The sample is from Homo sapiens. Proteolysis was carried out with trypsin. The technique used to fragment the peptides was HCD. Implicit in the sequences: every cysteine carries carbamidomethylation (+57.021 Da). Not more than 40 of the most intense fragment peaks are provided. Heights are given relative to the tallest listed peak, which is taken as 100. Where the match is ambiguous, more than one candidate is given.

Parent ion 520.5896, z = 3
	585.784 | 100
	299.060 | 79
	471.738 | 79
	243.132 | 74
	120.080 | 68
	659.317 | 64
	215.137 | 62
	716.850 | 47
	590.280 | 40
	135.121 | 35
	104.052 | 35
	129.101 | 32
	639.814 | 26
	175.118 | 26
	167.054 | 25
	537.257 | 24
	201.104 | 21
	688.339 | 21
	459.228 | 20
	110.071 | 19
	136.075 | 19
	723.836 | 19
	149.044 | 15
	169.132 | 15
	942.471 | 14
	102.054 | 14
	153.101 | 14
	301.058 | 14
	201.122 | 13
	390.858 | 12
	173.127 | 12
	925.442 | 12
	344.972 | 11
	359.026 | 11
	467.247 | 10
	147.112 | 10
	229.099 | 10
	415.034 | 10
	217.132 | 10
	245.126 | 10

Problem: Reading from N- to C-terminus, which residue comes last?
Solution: R, that is, arginine.

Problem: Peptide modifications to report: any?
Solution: No reportable modification.

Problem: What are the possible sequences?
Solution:
1. IEFPMPNEEARAR - 0.99

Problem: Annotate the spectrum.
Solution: 102.054 E immonium; 104.052 M immonium; 120.080 F immonium; 175.118 y1; 201.104 PM-CO internal; 215.137 a2; 217.132 FP-CO internal; 229.099 PM internal; 243.132 b2; 245.126 FP internal; 390.858 y10+++; 471.738 y8++; 537.257 y9++; 585.784 y10++; 659.317 y11++; 723.836 y12++; 925.442 y8-NH3; 942.471 y8